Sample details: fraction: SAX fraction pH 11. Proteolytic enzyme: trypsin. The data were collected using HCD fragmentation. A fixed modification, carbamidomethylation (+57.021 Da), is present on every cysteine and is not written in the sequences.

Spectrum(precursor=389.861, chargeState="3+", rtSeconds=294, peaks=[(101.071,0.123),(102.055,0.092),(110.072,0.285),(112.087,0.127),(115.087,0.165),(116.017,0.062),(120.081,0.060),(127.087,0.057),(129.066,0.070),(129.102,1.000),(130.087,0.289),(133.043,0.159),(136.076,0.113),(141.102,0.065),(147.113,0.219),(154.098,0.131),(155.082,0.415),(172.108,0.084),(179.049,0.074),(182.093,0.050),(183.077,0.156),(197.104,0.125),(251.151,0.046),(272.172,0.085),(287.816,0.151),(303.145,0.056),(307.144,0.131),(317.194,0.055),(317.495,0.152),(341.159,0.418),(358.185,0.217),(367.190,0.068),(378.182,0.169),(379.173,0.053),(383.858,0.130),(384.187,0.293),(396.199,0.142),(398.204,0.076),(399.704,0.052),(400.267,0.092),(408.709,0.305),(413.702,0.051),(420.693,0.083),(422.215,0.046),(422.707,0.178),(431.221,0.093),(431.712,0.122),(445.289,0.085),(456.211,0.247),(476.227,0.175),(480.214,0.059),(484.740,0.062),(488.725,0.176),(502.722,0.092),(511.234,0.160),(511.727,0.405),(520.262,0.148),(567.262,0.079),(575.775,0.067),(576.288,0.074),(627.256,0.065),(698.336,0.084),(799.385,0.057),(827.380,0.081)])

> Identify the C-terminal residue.
Lysine (K)

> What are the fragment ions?
y1 at 147.113 | y2 at 307.144 | y5^2 at 378.182 | y7^2 at 484.740 | y8^2 at 520.262 | b5 at 576.288 | b7^2 at 431.221 | b8^2 at 511.234 | y1-18 at 129.102 | y1-17 at 130.087 | y7-17^2 at 476.227 | b2-18 at 182.093 | b2-17 at 183.077 | b4-17 at 396.199 | b6-17^2 at 358.185 | b7-18^2 at 422.215 | b7-17^2 at 422.707 | b8-17^2 at 502.722 | a1 at 101.071 | a2 at 172.108 | p-18^3 at 383.858 | p-17^3 at 384.187 | E immonium at 102.055 | R-17 immonium at 112.087 | C(cam) immonium at 133.043 | Y immonium at 136.076

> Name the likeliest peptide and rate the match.
QAGRYRECK (confidence 99%)

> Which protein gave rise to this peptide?
Ethanolamine-phosphate cytidylyltransferase (Pcyt2, Q922E4), residues 131 to 139; it is shared, with other genes numbering 1.

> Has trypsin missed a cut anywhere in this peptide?
Yes, 2; the enzyme did not cut after R4 and R6.